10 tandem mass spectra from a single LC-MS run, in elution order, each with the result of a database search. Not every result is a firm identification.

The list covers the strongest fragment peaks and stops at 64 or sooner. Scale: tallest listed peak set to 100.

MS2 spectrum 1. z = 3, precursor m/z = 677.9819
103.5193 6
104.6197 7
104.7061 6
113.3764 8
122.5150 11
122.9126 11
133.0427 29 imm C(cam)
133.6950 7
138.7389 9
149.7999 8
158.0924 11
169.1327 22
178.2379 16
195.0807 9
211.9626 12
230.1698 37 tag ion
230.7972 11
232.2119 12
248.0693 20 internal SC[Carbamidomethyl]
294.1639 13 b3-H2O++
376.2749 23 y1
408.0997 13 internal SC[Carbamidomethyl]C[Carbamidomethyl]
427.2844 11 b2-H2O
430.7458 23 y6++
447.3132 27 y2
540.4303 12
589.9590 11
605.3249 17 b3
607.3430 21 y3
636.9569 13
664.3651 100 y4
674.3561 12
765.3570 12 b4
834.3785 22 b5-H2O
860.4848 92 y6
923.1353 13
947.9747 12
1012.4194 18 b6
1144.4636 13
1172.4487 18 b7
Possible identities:
1) K[TMT6plex]SC[Carbamidomethyl]C[Carbamidomethyl]SC[Carbamidomethyl]C[Carbamidomethyl]PVGC[Carbamidomethyl]AK[TMT6plex], 75%
2) [TMT6plex]-KSC[Carbamidomethyl]C[Carbamidomethyl]SC[Carbamidomethyl]C[Carbamidomethyl]PVGC[Carbamidomethyl]AK[TMT6plex], 20%
Positional isomers that this scan does not fully resolve.

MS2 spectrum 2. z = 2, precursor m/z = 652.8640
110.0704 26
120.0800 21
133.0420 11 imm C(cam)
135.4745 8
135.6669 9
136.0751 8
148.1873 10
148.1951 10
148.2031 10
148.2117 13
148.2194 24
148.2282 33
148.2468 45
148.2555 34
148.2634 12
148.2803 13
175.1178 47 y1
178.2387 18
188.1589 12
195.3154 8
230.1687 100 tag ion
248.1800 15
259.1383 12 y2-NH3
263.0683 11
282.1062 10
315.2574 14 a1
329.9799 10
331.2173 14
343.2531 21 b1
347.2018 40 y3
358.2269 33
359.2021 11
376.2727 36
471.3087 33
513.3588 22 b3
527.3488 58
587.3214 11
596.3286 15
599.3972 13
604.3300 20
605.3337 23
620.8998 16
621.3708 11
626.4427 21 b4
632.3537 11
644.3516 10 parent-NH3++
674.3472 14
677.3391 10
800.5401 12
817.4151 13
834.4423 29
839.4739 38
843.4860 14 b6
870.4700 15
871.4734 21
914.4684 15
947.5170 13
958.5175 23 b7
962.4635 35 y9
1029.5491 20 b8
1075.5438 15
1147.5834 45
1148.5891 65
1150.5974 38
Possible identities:
1) [TMT6plex]-IGLLGC[Carbamidomethyl]N[Deamidated]ATR, 99%
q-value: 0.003 | From protein: Alanine--glyoxylate aminotransferase (AGXT, P41689)

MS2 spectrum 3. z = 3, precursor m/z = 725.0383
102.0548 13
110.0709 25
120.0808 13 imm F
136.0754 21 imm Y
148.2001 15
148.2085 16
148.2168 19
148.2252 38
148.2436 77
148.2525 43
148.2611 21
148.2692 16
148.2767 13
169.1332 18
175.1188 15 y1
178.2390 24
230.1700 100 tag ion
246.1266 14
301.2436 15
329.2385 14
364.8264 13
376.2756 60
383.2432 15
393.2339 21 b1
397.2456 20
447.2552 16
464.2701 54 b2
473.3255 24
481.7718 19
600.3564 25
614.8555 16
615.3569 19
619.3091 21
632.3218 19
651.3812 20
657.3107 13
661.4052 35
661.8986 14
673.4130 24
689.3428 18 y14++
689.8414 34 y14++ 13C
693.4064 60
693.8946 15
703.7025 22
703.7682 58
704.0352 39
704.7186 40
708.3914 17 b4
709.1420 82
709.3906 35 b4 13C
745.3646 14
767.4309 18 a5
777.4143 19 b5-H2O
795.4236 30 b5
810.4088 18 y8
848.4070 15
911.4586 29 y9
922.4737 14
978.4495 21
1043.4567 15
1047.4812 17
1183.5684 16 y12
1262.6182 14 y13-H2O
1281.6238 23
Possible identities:
1) [TMT6plex]-YAPFSPPGSQTGSASGLYR selected as M+1, 90%
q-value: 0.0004 | From protein: Tensin 3 (TNS3, A0ABI7X8N7)

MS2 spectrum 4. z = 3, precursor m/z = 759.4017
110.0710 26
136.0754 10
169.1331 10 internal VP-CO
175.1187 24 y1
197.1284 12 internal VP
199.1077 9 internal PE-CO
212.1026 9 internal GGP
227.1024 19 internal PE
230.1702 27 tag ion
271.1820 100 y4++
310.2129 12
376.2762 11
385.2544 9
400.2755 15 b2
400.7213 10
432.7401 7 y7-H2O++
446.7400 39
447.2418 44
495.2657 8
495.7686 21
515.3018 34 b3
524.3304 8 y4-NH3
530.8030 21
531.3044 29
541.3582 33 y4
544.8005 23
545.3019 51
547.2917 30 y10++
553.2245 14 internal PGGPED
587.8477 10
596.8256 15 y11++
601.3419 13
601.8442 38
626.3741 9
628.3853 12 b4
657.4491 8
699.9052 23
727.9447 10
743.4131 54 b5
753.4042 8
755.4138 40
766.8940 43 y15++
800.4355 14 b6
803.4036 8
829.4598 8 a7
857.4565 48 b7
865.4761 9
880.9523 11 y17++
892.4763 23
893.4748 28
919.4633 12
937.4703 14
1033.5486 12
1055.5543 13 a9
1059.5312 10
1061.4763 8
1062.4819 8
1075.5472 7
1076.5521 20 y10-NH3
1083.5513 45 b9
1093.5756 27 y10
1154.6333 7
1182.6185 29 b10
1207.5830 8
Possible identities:
1) [TMT6plex]-GLDLN[Deamidated]GGPEVPGGPEDPLRR selected as M+1, 85%
2) something else, 15%
From protein: Anion exchange protein (SLC4A1, A0ABI7ZBZ1)

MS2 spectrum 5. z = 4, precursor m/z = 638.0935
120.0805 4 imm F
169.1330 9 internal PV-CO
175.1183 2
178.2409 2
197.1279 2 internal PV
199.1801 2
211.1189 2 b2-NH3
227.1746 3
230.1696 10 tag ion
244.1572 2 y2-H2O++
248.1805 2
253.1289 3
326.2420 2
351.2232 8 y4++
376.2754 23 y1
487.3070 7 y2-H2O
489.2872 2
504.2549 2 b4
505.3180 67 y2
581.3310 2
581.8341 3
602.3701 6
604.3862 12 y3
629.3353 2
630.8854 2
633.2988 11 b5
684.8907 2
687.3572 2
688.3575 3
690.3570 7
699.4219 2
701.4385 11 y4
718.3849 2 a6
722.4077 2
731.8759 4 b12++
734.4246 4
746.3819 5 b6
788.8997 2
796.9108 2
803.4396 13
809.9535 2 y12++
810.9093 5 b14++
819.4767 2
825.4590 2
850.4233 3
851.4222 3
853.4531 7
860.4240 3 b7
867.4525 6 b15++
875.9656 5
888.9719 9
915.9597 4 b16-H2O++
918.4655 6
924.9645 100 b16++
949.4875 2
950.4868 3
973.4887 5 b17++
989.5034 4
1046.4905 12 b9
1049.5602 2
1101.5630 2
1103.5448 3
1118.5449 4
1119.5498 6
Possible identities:
1) ARFEELNADLFRGTLDPVEK[TMT6plex], 99%
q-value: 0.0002 | From protein: Heat shock protein family A (Hsp70) member 8 (HSPA8, A0ABI7YYV4)

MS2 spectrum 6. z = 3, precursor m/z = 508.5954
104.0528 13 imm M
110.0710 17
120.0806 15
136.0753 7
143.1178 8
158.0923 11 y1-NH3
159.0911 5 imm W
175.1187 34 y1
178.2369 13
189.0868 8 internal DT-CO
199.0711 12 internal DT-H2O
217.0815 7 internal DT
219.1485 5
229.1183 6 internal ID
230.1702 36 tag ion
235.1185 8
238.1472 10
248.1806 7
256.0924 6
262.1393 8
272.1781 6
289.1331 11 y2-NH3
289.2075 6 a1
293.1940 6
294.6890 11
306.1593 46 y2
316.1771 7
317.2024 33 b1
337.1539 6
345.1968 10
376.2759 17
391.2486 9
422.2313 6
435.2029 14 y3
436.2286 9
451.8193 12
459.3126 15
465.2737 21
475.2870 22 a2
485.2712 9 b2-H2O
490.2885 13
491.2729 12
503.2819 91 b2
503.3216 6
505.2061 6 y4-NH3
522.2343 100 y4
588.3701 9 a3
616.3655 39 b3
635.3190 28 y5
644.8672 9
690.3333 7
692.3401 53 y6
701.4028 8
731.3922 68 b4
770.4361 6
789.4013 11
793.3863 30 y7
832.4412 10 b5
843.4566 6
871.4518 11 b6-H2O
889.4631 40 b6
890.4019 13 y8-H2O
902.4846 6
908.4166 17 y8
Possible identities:
1) [TMT6plex]-SWIDTGLSEMR, 99%
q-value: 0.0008 | From protein: Alpha-crystallin B chain (CRYAB, A0ABI7Z4K2)

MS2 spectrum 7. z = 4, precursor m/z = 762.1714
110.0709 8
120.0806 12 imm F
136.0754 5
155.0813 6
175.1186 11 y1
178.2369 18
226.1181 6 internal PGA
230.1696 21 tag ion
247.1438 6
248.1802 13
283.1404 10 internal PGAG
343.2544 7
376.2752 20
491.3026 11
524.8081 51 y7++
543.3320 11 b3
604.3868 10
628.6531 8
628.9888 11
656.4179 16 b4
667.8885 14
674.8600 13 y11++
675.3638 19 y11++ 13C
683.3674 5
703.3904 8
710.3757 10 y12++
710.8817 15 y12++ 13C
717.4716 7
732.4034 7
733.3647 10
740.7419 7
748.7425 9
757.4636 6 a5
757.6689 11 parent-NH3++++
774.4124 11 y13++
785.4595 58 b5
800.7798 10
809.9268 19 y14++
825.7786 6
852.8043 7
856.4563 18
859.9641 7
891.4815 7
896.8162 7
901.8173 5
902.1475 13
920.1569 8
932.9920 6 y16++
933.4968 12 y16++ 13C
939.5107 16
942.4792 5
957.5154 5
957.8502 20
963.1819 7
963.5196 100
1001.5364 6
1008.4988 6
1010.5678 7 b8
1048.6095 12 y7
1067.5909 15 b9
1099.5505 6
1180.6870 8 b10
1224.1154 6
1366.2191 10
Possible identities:
1) [TMT6plex]-ALELEPGAGLFVAQAGGADPSK[TMT6plex]FQGR selected as M+1, 90%
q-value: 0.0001 | From protein: Thrombospondin-like N-terminal domain-containing protein (COL18A1, A0ABI7ZPG2)

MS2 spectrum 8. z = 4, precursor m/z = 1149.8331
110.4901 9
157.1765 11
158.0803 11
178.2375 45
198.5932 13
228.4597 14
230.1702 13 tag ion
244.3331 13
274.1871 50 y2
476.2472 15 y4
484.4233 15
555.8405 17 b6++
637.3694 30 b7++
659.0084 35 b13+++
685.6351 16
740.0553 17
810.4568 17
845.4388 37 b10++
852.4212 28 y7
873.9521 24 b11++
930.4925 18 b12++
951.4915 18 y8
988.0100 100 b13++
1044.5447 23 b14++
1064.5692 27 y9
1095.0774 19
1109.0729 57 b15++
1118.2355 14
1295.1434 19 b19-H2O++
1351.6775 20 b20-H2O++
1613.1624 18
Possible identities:
1) [TMT6plex]-K[TMT6plex]EHSGLYQC[Carbamidomethyl]QGLDLETMASLPSEQQELLVNYVSDVR selected as M+1, 85%
2) something else, 15%
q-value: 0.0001 | From protein: Melanoma cell adhesion molecule (MCAM, A0ABI7YS27)

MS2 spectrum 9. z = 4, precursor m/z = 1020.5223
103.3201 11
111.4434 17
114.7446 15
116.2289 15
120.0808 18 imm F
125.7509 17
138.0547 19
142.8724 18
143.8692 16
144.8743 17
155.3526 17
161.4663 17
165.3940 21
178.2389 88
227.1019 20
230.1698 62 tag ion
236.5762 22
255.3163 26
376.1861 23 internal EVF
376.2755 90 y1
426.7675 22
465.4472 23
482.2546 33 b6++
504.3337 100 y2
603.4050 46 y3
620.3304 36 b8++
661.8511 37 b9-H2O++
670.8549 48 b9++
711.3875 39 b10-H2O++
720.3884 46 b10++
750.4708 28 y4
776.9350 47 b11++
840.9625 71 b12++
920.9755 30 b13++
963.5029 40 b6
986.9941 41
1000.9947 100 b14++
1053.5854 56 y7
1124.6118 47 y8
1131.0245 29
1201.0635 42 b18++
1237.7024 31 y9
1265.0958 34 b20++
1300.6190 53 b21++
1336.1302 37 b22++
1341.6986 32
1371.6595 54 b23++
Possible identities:
1) [TMT6plex]-SREVFDYLTVLQC[Carbamidomethyl]C[Carbamidomethyl]PTSDGAAAAVLASDTFVQK[TMT6plex] selected as M+1, 99%
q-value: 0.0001 | From protein: Sterol carrier protein 2 (SCP2, A0ABI7ZBT2)

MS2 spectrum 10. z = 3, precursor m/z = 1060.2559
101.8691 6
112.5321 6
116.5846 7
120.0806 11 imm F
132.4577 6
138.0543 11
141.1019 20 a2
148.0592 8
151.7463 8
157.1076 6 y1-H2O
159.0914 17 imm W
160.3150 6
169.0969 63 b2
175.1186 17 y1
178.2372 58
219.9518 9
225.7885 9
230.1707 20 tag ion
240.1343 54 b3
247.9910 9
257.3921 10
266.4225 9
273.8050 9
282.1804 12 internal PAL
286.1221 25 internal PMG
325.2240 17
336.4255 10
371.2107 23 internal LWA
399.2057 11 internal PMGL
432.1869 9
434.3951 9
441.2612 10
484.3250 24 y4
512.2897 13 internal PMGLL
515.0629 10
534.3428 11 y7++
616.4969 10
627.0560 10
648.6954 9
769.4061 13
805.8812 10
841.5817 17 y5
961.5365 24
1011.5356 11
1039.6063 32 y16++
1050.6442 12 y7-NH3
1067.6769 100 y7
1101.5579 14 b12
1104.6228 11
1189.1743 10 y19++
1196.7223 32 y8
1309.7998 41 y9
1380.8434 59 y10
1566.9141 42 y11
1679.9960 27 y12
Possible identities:
1) APALGGSFTGLEPMGLLWALEPEK[TMT6plex]PLVR, 90%
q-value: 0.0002 | From protein: Acyl-CoA thioesterase 2 (LOC101092274, A0ABI8A1C5)

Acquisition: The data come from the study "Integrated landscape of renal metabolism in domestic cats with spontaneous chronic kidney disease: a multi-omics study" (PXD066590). Sample source (organism): Felis catus. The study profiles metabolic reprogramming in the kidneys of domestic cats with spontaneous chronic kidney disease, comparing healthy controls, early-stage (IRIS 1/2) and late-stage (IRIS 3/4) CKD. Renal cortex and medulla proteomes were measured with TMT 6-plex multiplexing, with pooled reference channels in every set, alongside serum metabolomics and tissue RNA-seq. Conditions of this sample: material: kidney medulla. The proteins underwent trypsin digestion. Note that the instrument was Orbitrap Fusion Lumos.